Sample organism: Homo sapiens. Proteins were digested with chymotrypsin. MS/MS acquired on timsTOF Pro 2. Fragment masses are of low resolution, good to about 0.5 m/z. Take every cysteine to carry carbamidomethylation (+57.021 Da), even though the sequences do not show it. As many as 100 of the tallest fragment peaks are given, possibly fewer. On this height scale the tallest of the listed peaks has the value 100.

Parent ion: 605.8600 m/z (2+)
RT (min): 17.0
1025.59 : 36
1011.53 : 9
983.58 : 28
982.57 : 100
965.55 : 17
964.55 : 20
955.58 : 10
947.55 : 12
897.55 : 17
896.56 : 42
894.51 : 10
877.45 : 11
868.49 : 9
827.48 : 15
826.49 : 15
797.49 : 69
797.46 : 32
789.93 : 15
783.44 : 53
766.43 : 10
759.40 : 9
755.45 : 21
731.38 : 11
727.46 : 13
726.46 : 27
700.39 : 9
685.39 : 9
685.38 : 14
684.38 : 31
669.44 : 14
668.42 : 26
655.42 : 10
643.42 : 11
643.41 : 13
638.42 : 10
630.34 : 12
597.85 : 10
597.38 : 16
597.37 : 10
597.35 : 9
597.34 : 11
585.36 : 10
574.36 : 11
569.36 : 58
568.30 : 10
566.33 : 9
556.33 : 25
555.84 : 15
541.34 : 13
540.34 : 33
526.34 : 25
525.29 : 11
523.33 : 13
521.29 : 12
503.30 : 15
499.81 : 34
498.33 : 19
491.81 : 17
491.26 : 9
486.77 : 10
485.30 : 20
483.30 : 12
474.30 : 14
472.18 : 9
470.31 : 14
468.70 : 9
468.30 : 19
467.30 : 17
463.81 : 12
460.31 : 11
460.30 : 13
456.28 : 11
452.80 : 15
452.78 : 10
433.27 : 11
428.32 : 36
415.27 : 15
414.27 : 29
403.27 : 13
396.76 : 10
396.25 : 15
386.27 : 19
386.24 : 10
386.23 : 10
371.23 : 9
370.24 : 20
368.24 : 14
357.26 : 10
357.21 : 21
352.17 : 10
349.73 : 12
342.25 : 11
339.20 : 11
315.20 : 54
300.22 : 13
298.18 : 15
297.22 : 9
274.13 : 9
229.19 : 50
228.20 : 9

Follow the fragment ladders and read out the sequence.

Precursor neutral mass is 1209.705 Da (m/z 605.8600, charge state 2+).

y series read C-terminus first; origin at water plus a proton (19.018):
y2 229.19: +210.17 = possibly L/I + P (order not shown)
y3 300.22: +71.03 = A
y4 428.32: +128.10 = K/Q
y6 655.42: +227.10 = possibly A + R, or K/Q + V, or L/I + N (order not shown)
y7 726.46: +71.04 = A
y8 797.49: +71.03 = A
y9 896.56: +99.07 = V
y10 1025.59: +129.03 = E
Beyond the last y ion, up to the whole peptide (MH+): 185.12 = possibly A + N, or G + K/Q (order not shown)

b ions, from the N-terminus, starting at a proton (1.007):
b(n) 315.20: +314.19 = possibly K/Q + W (order not shown)
b(n) 414.27: +99.07 = V
b(n) 485.30: +71.03 = A
b(n) 556.33: +71.03 = A
b(n) 684.38: +128.05 = K/Q
b(n) 783.44: +99.06 = V
b(n) 982.57: +199.13 = possibly A + K/Q (order not shown)
(MH+ - H2O) less the final b ion: 210.13 = possibly L/I + P (order not shown)

The steps fix <185.12>EVAA(K/Q)V(K/Q)A<210.17>, where a mass stands for residues that they leave open.

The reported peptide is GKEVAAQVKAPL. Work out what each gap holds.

GK accounts for the 185.12 gap (calc. 185.116).
PL accounts for the 210.17 gap (calc. 210.137).
Calculated mass 1209.708 Da; observed 1209.705 Da.

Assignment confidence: confident
Explained peaks:
229.19	y2
300.22	y3
428.32	y4
655.42	y6
726.46	y7
797.49	y8
896.56	y9
1025.59	y10
315.20	b3
414.27	b4
485.30	b5
556.33	b6
684.38	b7
783.44	b8
982.57	b10
540.34	b11++
638.42	y6-NH3
297.22	b3-H2O
298.18	b3-NH3
396.25	b4-H2O
467.30	b5-H2O
468.30	b5-NH3
766.43	b8-NH3
894.51	b9-NH3
964.55	b10-H2O
386.27	a4
685.38	b7 13C
727.46	y7 13C
897.55	y9 13C
983.58	b10 13C